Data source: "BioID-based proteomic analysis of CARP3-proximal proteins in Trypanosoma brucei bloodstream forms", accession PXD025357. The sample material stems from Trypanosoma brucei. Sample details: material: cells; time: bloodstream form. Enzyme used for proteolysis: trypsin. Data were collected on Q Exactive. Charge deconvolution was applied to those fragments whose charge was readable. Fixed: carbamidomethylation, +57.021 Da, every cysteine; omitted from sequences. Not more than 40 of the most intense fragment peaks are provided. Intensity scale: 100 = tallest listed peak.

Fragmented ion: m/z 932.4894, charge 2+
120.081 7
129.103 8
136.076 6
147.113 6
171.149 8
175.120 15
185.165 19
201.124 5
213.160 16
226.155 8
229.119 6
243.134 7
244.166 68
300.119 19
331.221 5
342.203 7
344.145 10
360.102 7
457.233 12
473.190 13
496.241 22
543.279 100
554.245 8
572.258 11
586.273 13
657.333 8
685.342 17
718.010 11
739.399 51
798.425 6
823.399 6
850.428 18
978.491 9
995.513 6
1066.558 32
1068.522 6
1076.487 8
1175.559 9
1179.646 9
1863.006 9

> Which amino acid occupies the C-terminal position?
That is lysine (K).

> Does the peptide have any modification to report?
None to report.

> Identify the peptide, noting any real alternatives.
VLEDDLLAQQPVPSDPK
ID confidence: 99%

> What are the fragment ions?
129.103 = y1-H2O | 147.113 = y1 | 185.165 = a2 | 201.124 = int DL-CO | 213.160 = b2 | 226.155 = y2-H2O | 229.119 = int DL | 243.134 = int LE | 244.166 = y2 | 300.119 = int PSD | 342.203 = b3 | 344.145 = int DDL | 360.102 = int EDD | 457.233 = b4 | 473.190 = int LEDD | 496.241 = int PVPSD | 543.279 = y5 | 554.245 = b5-H2O | 572.258 = b5 | 685.342 = b6 | 739.399 = y7 | 798.425 = b7 | 850.428 = y8-NH3 | 978.491 = y9-NH3 | 995.513 = y9 | 1066.558 = y10 | 1179.646 = y11